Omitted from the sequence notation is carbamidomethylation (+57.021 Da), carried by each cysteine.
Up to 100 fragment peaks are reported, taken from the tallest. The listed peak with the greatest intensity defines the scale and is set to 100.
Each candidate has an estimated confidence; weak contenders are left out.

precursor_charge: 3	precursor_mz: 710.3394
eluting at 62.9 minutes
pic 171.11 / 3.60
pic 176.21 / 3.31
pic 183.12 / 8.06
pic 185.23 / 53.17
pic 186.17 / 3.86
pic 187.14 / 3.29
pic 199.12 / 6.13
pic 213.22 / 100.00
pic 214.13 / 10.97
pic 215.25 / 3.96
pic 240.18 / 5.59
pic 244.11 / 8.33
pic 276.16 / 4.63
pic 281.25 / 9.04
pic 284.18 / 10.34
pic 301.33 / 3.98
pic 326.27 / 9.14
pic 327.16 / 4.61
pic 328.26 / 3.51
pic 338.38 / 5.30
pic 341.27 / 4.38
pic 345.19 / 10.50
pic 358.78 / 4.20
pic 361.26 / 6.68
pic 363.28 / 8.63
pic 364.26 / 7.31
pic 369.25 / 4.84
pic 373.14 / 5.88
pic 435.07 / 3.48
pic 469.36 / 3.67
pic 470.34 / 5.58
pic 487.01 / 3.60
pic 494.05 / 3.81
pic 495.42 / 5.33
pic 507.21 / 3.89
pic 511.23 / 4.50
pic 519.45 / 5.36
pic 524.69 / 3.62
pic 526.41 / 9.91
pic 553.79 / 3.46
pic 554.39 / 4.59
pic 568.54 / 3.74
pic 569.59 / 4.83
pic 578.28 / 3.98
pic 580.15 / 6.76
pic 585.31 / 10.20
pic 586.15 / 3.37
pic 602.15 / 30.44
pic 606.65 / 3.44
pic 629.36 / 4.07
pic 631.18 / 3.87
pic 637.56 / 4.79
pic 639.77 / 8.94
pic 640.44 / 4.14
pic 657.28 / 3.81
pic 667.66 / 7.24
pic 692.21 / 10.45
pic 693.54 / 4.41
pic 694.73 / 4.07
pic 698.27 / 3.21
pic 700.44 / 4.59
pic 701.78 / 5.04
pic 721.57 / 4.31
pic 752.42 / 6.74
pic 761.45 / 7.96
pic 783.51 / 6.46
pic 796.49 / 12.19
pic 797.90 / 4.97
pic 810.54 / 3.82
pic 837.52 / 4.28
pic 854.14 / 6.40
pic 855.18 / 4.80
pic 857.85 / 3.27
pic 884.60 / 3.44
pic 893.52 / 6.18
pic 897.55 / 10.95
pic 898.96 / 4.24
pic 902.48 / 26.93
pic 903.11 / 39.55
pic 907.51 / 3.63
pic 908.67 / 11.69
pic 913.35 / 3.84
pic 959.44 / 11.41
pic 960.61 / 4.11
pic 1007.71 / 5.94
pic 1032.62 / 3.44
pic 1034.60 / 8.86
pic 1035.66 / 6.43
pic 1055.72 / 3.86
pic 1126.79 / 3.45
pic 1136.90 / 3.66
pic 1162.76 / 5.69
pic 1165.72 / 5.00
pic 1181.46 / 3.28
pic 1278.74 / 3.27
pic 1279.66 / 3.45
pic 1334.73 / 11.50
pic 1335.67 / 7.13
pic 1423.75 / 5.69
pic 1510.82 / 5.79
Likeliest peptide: VLLPDAGEDGGAHEELYSEK, probability 99%
PTMs: none
Molecular formula: C92H141N23O35
Precursor mass error: +0.2 ppm
Share of listed intensity explained: 40%
Bonds covered: 10 of 19
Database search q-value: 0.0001
Residues whose order the peaks leave open: V1-L2, A6-E8, D9-G10, G11-A12, E14-L16, S18-K20
Fragment ions: 363.28 y3; 526.41 y4; 897.55 y7; 1034.60 y8; 1162.76 y10; 1334.73 y12; 796.49 y15(2+); 854.14 y16(2+); 902.48 y17(2+); 602.15 y17(3+); 639.77 y18(3+); 213.22 b2; 326.27 b3; 185.23 a2; 1035.66 y8 13C; 1335.67 y12 13C

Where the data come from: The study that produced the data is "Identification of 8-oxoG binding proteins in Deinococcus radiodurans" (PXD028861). Material from Deinococcus radiodurans R1 = ATCC 13939 = DSM 20539 was analysed. Proteolysis was carried out with trypsin. Fragmentation: HCD. MS2 resolution: low (0.5 m/z tolerance).